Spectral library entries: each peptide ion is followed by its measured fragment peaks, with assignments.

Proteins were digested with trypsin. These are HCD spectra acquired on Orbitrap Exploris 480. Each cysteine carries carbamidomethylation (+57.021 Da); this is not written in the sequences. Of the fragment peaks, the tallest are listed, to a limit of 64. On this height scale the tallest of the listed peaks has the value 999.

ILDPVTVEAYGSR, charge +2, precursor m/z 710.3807
102.055 408 immonium E
110.071 129
119.081 203
120.081 219
129.102 121
130.050 188
136.076 118 immonium Y
143.082 116
143.118 114
147.113 98
148.060 999
159.091 532
169.134 196
175.118 105 y1
186.087 103
195.075 109
197.128 166
199.180 314 a2
201.086 100
219.097 480
227.175 146 b2
230.113 488
243.133 92
289.163 119
290.132 94
301.150 279
313.129 229
331.139 109
342.202 135 b3
385.220 117
426.222 84
527.268 98
539.776 167 y10²⁺
553.271 86 y5
682.313 143 y6
686.334 105
690.330 183
699.403 110
714.846 269
736.365 90
750.363 697
756.425 266
761.412 132
781.380 163 y7
785.902 190
799.898 888
803.415 152
856.440 457
860.482 114
866.903 165
873.464 86
882.429 370 y8
920.961 842
932.458 193
941.504 389
948.483 182
956.481 361
1078.549 418 y10
1088.573 161
1118.534 214
1189.573 199
1193.576 319 y11
1234.599 194
1276.607 305
Assignment confidence: 99%